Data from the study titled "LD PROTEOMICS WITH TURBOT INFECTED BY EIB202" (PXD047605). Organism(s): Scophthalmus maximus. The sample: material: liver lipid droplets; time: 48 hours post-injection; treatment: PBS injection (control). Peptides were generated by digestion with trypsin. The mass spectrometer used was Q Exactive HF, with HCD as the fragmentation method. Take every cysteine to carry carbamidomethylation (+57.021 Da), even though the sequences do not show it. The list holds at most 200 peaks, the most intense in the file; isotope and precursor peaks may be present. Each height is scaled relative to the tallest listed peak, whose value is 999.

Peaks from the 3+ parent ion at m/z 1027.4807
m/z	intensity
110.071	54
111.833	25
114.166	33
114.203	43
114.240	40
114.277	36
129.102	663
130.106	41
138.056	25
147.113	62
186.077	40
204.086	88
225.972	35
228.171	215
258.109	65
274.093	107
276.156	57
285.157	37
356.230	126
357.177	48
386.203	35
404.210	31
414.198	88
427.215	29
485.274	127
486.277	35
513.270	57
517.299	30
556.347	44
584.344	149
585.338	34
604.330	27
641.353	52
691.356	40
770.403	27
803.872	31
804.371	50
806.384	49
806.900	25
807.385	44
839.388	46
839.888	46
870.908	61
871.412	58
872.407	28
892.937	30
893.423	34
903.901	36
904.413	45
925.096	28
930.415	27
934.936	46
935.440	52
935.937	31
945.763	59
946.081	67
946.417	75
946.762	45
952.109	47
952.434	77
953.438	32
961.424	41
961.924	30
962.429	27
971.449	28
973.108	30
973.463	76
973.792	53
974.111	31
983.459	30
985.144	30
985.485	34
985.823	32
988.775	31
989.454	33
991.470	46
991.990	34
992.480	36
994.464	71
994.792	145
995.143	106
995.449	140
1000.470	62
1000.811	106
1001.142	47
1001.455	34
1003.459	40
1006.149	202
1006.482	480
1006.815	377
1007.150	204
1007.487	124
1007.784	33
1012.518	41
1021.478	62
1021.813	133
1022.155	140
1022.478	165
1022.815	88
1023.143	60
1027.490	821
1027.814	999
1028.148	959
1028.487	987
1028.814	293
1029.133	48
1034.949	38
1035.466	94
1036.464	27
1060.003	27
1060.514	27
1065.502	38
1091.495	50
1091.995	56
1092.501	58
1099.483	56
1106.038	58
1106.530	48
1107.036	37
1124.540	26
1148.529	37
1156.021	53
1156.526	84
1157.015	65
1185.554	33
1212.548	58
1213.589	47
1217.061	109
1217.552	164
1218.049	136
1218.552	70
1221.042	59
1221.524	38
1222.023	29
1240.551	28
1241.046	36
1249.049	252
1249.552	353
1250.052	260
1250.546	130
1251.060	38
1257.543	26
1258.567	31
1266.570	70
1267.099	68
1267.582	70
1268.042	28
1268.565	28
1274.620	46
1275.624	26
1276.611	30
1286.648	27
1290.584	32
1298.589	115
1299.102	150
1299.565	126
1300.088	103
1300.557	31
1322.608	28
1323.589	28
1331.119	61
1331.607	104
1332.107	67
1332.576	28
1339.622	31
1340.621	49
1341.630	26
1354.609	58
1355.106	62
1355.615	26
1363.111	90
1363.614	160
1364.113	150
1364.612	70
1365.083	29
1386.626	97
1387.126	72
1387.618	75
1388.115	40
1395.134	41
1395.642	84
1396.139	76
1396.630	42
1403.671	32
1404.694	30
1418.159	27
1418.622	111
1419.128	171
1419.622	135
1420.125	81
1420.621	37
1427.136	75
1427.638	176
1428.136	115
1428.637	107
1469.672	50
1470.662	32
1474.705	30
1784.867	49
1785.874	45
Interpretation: VKQEVGEELFDEAHEQLM[Oxidation]NM[Oxidation]SSLQEK
Est. probability: 0.99
Formula: C129H206N34O49S2; Calculated monoisotopic mass: 3079.4114 Da; Explained intensity: 46%; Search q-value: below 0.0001; Neutral mass: 3079.420 Da
Peak annotations: 110.071 [imm H] | 129.102 [y1-H2O] | 130.106 [y1-H2O iso1] | 147.113 [y1] | 228.171 [b2] | 276.156 [y2] | 356.230 [b3] | 357.177 [internal QEV] | 386.203 [y3-H2O] | 404.210 [y3] | 414.198 [internal QEVG] | 485.274 [b4] | 486.277 [b4 iso1] | 517.299 [y4] | 556.347 [a5] | 584.344 [b5] | 604.330 [y5] | 641.353 [b6] | 691.356 [y6] | 770.403 [b7] | 803.872 [y13++] | 804.371 [y13++ iso1] | 806.384 [b14++] | 807.385 [y14-CH4SO++] | 839.388 [y14++] | 839.888 [y14++ iso1] | 870.908 [b15++] | 871.412 [b15++ iso1] | 903.901 [y15++] | 934.936 [b16++] | 935.440 [b16++ iso1] | 935.937 [b16++ iso2] | 961.424 [y16++] | 961.924 [y16++ iso1] | 962.429 [y16++ iso2] | 991.470 [b17++] | 1006.149 [p-CH4SO+++] | 1006.482 [p-CH4SO+++ iso1] | 1006.815 [p-CH4SO+++ iso2] | 1007.150 [p-CH4SO+++ iso3] | 1012.518 [b9] | 1021.478 [p-H2O+++] | 1021.813 [p-NH3+++] | 1022.155 [p-NH3+++ iso1] | 1034.949 [y17++] | 1091.495 [y18++] | 1091.995 [y18++ iso1] | 1092.501 [y18++ iso2] | 1099.483 [y9] | 1156.021 [y19++] | 1156.526 [y19++ iso1] | 1212.548 [y10] | 1240.551 [y21-NH3++] | 1241.046 [y21-NH3++ iso1] | 1249.049 [y21++] | 1249.552 [y21++ iso1] | 1250.052 [y21++ iso2] | 1250.546 [y21++ iso3] | 1274.620 [b11] | 1275.624 [b11 iso1] | 1298.589 [y22++] | 1299.102 [y22++ iso1] | 1322.608 [y11-H2O] | 1323.589 [y11-NH3] | 1340.621 [y11] | 1341.630 [y11 iso1] | 1354.609 [y23-NH3++] | 1355.106 [y23-NH3++ iso1] | 1355.615 [y23-NH3++ iso2] | 1363.111 [y23++] | 1363.614 [y23++ iso1] | 1364.113 [y23++ iso2] | 1364.612 [y23++ iso3] | 1386.626 [b12-NH3] | 1387.618 [b12-NH3 iso1] | 1395.134 [y24-CH4SO++] | 1395.642 [y24-CH4SO++ iso1] | 1396.139 [y24-CH4SO++ iso2] | 1396.630 [y24-CH4SO++ iso3] | 1403.671 [b12] | 1418.622 [y24-NH3++] | 1419.128 [y24-NH3++ iso1] | 1419.622 [y24-NH3++ iso2] | 1420.125 [y24-NH3++ iso3] | 1427.136 [y24++] | 1427.638 [y24++ iso1] | 1428.136 [y24++ iso2] | 1428.637 [y24++ iso3] | 1469.672 [y12] | 1474.705 [b13]